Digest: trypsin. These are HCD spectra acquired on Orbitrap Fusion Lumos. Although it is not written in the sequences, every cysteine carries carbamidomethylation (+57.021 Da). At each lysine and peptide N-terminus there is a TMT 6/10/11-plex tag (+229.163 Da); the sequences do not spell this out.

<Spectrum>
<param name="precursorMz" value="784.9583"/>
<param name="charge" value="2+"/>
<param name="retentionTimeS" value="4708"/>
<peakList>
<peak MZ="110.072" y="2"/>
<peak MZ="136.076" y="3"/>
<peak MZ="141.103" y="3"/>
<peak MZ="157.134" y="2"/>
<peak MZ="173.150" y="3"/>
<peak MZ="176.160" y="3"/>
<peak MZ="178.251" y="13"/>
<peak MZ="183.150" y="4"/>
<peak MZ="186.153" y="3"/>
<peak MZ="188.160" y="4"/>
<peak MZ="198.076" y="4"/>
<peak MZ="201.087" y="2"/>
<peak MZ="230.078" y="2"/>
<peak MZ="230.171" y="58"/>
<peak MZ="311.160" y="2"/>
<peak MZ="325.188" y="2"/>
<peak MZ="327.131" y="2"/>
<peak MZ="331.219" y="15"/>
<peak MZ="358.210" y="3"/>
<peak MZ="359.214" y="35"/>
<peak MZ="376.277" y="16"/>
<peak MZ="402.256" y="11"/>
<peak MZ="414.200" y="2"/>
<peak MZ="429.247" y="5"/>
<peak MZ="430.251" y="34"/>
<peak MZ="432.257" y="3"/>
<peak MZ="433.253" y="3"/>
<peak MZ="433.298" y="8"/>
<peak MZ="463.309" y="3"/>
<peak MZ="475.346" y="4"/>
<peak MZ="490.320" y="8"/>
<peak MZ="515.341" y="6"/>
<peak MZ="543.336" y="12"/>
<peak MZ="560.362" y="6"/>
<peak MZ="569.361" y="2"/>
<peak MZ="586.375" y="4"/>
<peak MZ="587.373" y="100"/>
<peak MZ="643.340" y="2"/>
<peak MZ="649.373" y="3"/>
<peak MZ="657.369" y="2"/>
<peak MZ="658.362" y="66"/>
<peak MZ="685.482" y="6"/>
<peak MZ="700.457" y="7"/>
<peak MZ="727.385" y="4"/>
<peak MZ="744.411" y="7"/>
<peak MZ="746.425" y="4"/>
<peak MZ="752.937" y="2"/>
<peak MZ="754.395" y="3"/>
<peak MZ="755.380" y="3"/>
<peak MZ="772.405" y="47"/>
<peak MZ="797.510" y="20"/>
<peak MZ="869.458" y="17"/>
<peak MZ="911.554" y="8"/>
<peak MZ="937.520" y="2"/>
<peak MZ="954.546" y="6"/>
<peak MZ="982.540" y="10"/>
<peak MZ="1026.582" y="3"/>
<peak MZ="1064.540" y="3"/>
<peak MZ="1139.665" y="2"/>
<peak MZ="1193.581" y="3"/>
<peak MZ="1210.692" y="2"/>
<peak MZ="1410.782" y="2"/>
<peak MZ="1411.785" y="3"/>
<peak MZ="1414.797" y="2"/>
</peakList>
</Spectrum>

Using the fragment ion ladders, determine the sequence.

Precursor (2+) at m/z 784.9583: neutral mass 1567.902 Da.

y ladder, read from the C-terminal end, beginning with water plus a proton (19.018):
y1 376.277: +357.259 = K(+229.16)
y2 433.298: +57.021 = G
y3 490.320: +57.022 = G
y4 587.373: +97.053 = P
y5 700.457: +113.084 = L/I
y6 797.510: +97.053 = P
y7 911.554: +114.044 = N
y8 1026.582: +115.028 = D
y9 1139.665: +113.083 = L/I
y10 1210.692: +71.027 = A
Remainder from the last y ion to MH+: 358.22 = E with the terminal +229.16

Reading the b ions from the N-terminus, with a proton (1.007) as the start:
b1 359.214: +358.207 = E with the terminal +229.16
b2 430.251: +71.037 = A
b3 543.336: +113.085 = L/I
b4 658.362: +115.026 = D
b5 772.405: +114.043 = N
b6 869.458: +97.053 = P
b7 982.540: +113.082 = L/I

This spectrum was matched to EALDNPLPGGK, which has a computed mass of 1567.898 Da. The ladders do not distinguish L from I.

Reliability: 99%
Fragment annotation:
int DN: 230.08
cleaved tag: 230.17
int NPL: 325.19
int DNP: 327.13
a1: 331.22
b1: 359.21
y1: 376.28
a2: 402.26
int ALDN: 414.20
b2: 430.25
y2: 433.30
y3: 490.32
a3: 515.34
b3: 543.34
y4-18: 569.36
y4: 587.37
b4: 658.36
y5: 700.46
a5: 744.41
b5-18: 754.40
b5-17: 755.38
b5: 772.41
y6: 797.51
b6: 869.46
y7: 911.55
a7: 954.55
b7: 982.54
y8: 1026.58
y9: 1139.67
y10: 1210.69